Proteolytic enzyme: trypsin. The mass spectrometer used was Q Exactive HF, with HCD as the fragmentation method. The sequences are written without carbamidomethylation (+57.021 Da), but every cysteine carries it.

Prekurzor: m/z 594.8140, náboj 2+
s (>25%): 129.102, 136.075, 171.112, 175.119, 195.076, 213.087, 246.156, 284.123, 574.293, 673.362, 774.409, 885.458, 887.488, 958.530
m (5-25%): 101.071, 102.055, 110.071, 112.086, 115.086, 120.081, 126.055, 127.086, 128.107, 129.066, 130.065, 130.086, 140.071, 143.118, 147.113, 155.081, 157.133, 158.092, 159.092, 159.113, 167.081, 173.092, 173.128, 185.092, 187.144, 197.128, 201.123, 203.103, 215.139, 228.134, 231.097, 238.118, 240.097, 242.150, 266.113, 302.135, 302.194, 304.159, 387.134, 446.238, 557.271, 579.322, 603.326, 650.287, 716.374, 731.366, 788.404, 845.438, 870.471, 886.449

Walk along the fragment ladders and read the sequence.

The precursor at m/z 594.8140, charge 2+, has a neutral mass of 1187.613 Da.

The y-ion series, read from the C-terminus, with a start of 19.018 (water plus a proton):
y1 175.119: +156.101 = R
y2 246.156: +71.037 = A
y4 446.238: +200.082 = a gap that may be A + E (this step gives no order)
y5 574.293: +128.055 = Q
y6 673.362: +99.069 = V
y7 774.409: +101.047 = T
y8 887.488: +113.079 = L/I
y9 958.530: +71.042 = A
The last y ion falls 230.09 short of MH+, which corresponds to a gap that may be E + T, or M + V (this step gives no order)

b ions, from the N-terminus, starting at a proton (1.007):
b2 231.097: +230.090 = a gap that may be E + T, or M + V (this step gives no order)
b3 302.135: +71.038 = A

That gives (230.090 Da)ALTVQ(200.082 Da)AR; these steps do not settle the rest. Each L may be isoleucine.

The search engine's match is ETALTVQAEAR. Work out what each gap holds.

230.090: ET, 230.090 by calculation
200.082: AE, 200.080 by calculation
Its calculated mass is 1187.615 Da, and the precursor gives 1187.613.

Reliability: almost certain, 99%
Annotation: {"y1": 175.119, "y2": 246.156, "y4": 446.238, "y5": 574.293, "y6": 673.362, "y7": 774.409, "y8": 887.488, "y9": 958.530, "b2": 231.097, "b3": 302.135, "y1-NH3": 158.092, "y5-NH3": 557.271, "y8-NH3": 870.471, "b2-H2O": 213.087, "b3-H2O": 284.123, "a1": 102.055, "a2": 203.103, "int TA-H2O": 155.081, "int TA": 173.092, "int TV-CO": 173.128, "int LT-CO": 187.144, "int LT-H2O": 197.128, "int TV": 201.123, "int LT": 215.139, "int VQ": 228.134, "imm Q": 101.071, "imm R-NH3": 112.086}